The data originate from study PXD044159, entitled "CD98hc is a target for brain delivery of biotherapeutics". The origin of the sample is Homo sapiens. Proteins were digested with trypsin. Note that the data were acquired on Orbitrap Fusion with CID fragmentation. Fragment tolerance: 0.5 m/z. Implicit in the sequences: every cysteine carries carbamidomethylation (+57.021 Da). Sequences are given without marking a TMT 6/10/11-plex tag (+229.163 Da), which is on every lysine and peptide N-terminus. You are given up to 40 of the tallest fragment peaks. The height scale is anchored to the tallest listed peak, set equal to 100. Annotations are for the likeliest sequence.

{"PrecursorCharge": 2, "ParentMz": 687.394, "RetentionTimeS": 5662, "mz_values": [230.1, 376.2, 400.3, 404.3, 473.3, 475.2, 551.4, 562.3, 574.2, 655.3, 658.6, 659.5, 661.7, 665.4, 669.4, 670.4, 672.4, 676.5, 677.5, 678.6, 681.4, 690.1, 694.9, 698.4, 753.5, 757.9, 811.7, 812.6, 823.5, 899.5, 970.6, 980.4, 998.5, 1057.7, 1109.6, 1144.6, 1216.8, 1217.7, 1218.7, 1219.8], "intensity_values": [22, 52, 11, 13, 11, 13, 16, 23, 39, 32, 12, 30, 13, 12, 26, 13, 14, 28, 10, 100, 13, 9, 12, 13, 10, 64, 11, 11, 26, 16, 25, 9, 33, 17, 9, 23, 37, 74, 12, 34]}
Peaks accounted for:
y1 or a2	376.2
b2	404.3
b3	551.4
y3	562.3
y4-NH3	659.5
y4	676.5
y4 isotope	677.5
parent-H2O++	678.6
b4	698.4
b5	812.6
y5	823.5
b6	899.5
y6	970.6
b7-H2O	980.4
b7	998.5
y7	1057.7
Proposed peptides: {"SSFFNSVK": 0.99}
Modifications: only the fixed ones; Monoisotopic mass: 1372.7756 Da; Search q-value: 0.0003; From protein: Interferon-induced protein 44-like (IFI44L, Q53G44); Residues: 211-218; Protein's organism: Homo sapiens; Order not shown by the fragments: none